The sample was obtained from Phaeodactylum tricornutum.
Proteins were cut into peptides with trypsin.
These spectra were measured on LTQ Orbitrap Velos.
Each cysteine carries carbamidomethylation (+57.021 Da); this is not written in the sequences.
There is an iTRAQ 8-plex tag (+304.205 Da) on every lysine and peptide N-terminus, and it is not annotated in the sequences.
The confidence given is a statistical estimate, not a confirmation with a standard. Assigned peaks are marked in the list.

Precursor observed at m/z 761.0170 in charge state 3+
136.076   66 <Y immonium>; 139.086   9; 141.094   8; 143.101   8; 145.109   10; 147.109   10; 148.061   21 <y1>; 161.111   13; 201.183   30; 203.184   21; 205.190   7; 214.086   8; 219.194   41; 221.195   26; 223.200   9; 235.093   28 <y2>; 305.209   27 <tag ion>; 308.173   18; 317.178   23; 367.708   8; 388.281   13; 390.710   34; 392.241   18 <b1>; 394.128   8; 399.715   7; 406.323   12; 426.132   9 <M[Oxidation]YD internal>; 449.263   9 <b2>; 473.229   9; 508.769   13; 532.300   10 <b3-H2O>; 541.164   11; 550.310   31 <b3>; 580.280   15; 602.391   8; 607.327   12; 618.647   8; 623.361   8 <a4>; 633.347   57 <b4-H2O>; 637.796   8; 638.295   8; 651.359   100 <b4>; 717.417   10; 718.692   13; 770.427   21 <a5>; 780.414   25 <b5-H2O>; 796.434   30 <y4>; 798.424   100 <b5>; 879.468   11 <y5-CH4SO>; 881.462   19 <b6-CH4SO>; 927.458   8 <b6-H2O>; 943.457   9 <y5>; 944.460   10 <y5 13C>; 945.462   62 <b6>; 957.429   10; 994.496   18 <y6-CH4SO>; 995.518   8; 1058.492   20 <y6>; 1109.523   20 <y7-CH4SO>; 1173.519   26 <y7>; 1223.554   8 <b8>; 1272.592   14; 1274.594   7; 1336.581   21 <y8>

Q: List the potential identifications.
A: SGTTFM[Oxidation]YDDM[Oxidation]KESE, 99%

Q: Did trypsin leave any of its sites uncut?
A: missed=1; after K11.